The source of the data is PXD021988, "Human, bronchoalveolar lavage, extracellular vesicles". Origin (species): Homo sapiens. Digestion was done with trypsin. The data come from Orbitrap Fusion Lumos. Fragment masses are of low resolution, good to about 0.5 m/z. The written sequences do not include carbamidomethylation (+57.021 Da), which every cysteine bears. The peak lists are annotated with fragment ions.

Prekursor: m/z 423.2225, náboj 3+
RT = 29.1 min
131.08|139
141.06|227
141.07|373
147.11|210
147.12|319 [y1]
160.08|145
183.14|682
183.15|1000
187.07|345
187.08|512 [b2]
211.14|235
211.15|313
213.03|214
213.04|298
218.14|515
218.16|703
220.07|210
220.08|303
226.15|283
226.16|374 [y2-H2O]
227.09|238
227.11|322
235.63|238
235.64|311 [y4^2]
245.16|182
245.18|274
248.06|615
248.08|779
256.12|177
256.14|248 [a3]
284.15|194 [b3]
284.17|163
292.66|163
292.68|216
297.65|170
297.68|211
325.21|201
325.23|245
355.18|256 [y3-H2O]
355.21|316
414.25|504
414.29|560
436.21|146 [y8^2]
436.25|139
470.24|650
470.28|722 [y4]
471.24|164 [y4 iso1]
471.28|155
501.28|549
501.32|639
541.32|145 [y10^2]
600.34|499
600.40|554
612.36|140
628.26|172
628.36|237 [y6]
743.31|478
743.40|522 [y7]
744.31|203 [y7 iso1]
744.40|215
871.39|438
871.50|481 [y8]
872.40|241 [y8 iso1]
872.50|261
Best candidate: DAPLKDGTPEPK [99%]
Modifications: none
Calculated mass: 1266.6456 Da
Error: +0.1 ppm
Cleavages seen: 7 of 11
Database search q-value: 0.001
Neutral mass: 1266.646 Da